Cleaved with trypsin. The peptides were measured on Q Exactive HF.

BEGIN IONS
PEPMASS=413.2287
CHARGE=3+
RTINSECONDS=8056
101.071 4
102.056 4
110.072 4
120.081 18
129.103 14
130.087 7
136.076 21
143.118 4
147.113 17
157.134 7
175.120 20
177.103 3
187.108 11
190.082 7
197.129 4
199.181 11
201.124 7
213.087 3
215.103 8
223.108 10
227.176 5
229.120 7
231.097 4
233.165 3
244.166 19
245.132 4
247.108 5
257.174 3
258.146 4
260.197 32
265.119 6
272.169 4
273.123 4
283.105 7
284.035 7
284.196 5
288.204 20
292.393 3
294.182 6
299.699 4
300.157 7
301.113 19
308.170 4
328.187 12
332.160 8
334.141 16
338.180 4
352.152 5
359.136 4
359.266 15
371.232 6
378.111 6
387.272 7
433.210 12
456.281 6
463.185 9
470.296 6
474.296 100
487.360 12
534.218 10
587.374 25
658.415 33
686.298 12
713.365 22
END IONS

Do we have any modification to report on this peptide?
No, nothing to report.

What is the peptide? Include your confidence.
VSYTEAIDVLK, probability 99%

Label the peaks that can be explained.
- E immonium, 102.056
- y(1)-H2O, 129.103
- y(1)-NH3, 130.087
- Y immonium, 136.076
- y(1), 147.113
- b(2), 187.108
- int. ID-CO, 201.124
- int. TE-H2O, 213.087
- int. DV, 215.103
- int. ID, 229.120
- int. TE, 231.097
- int. YT-H2O, 247.108
- y(2), 260.197
- int. YT, 265.119
- int. AID, 300.157
- int. IDV, 328.187
- b(3)-H2O, 332.160
- int. SYT-H2O, 334.141
- int. SYT, 352.152
- y(3), 359.266
- b(4)-H2O, 433.210
- y(4)-H2O, 456.281
- y(4), 474.296
- y(5), 587.374
- y(6), 658.415

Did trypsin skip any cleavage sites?
None present.

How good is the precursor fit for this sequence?
Computed m/z 413.2273, giving +3.3 ppm error.

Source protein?
asparagine--tRNA ligase (TGRH88_080960, A0A7J6K728, Toxoplasma gondii), residues 519 to 529.

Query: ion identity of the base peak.
That's y(4) at m/z 474.296, in other words the last 4 residues (DVLK), charge 1+.